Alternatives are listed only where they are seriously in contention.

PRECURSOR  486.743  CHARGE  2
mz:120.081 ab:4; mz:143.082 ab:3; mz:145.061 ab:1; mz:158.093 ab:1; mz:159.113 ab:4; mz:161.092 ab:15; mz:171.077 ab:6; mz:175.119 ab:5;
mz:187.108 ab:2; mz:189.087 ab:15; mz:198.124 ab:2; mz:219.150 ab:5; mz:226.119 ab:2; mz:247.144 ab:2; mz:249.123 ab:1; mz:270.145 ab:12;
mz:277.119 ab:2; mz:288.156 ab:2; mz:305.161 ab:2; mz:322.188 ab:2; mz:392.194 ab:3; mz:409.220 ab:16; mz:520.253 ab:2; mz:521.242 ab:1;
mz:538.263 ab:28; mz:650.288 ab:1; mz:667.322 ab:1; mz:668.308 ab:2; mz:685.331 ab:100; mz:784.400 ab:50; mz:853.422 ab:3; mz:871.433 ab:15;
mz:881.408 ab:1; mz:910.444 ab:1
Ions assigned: 120.08 is immonium F | 158.09 is y1-NH3 | 159.11 is internal-SV-CO | 161.09 is a2 | 171.08 is b2-H2O | 175.12 is y1 | 187.11 is internal-SV | 189.09 is b2 | 219.15 is internal-VF-CO | 247.14 is internal-VF | 249.12 is internal-FE-CO | 270.15 is b3-H2O | 277.12 is internal-FE | 288.16 is b3 | 305.16 is y2-NH3 | 322.19 is y2 | 392.19 is y3-NH3 | 409.22 is y3 | 520.25 is y4-H2O | 521.24 is y4-NH3 | 538.26 is y4 | 667.32 is y5-H2O | 668.31 is y5-NH3 | 685.33 is y5 | 784.40 is y6 | 853.42 is y7-H2O | 871.43 is y7
Match: TSVFESFR
Confidence in the match: almost certain
Molecular formula: C44H65N11O14
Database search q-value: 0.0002
Protein's organism: Trichoplusia ni
Observed mass: 971.471 Da
Residues the ladder does not order: none

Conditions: Species in the dataset: Spodoptera frugiperda and Trichoplusia ni. Sample conditions: strain: High Five; material: cells; extract: tryptic peptides, high pH reversed-phase prefractionated; method: MaxQuant Andromeda peak list, HCD FTMS. Digestion: trypsin. Processing: isotope clusters collapsed and converted to charge 1; other peaks left as measured.